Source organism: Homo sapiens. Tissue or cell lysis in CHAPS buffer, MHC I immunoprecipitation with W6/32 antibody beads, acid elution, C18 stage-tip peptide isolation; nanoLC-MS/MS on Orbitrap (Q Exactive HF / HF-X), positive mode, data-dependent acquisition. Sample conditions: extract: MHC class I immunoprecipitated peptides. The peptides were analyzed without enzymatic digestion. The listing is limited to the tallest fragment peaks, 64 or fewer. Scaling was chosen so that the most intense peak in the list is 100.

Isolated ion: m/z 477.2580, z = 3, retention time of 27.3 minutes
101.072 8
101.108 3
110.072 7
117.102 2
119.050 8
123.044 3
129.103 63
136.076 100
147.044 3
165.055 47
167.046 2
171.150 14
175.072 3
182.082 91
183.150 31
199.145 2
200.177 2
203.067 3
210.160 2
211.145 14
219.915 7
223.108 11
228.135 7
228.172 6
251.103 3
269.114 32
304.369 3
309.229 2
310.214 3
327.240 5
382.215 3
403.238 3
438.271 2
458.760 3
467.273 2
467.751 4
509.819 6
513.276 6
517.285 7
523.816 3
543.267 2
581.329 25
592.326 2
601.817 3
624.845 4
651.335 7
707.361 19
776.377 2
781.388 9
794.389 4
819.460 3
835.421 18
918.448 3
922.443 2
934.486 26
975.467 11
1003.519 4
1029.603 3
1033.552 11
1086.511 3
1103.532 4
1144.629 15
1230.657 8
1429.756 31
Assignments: imm Q 101.072, a1 101.108, imm H 110.072, imm Y 136.076, int. VV-28 171.150, int. DS-28 175.072, y1 182.082, int. VV 199.145, a2 200.177, int. DS 203.067, b2-18 210.160, b2-17 211.145, int. VQ 228.135, b2 228.172, y2-18 251.103, y2 269.114, b3-18 309.229, b3-17 310.214, b3 327.240, b4-17 438.271, b8-17^2+ 458.760, b8^2+ 467.273, int. RQLD 513.276, b9^2+ 523.816, y9-18^2+ 543.267, b10^2+ 581.329, b11^2+ 624.845, y11^2+ 651.335, y6 781.388, y7 918.448, y8 975.467, b9-17 1029.603, y9 1103.532, b10-17 1144.629, precursor 1429.756
What it could be:
1. KVVQGHRQLDSY, 99%
PTMs: none
Theoretical neutral mass: 1428.7474 Da
Error: +3.4 ppm
Explained intensity: 59%
Bonds covered: 10 of 11
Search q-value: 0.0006
Protein: Ubiquitin-like modifier-activating enzyme 1 (UBA1, P22314)
Location: 911-922
Protein's organism: Homo sapiens
Neutral mass: 1428.752 Da
Order taken from the database: R7-Q8